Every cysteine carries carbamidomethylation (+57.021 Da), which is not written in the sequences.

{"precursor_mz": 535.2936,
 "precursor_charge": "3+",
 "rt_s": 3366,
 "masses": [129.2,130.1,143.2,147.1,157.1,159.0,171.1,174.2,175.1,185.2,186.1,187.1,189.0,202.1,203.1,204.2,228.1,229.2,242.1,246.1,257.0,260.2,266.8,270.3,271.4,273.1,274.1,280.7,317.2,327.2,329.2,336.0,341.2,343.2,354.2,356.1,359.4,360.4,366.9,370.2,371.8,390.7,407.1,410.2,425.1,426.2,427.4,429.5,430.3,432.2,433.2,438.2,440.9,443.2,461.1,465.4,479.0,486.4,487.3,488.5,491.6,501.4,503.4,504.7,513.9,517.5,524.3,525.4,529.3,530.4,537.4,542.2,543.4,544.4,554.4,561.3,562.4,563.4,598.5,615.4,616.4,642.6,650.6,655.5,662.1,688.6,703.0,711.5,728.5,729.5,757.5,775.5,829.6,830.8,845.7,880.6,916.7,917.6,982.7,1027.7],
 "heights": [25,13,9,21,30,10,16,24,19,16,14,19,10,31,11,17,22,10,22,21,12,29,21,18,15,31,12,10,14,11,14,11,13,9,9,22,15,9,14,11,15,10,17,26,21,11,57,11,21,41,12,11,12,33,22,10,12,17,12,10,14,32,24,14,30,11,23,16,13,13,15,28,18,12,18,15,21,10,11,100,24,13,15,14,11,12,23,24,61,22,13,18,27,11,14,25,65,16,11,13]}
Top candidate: NSASTVQSTLNAAVLK
Match confidence: 99%
Monoisotopic mass: 1602.8577 Da
Share of listed intensity explained: 29%
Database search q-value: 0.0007
From protein: Phasin (KEC54_12575, A0AAX3WLM2)
Residues: 43-58
Observed mass: 1602.859 Da
Fragment assignments: 147.1 y1, 174.2 a2, 202.1 b2, 260.2 y2, 273.1 b3, 359.4 y3, 430.3 y4, 443.2 b5-H2O, 501.4 y5, 615.4 y6, 616.4 y6 13C, 728.5 y7, 775.5 b8, 829.6 y8, 830.8 y8 13C, 916.7 y9, 917.6 y9 13C

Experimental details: Sample organism: Methylorubrum extorquens PA1. Experimental condition: strain: PA1; material: bacterial cells. Proteins were subjected to digestion with trypsin. The mass spectrometer used was Orbitrap Fusion, with HCD as the fragmentation method. Fragment masses are of low resolution, good to about 0.5 m/z.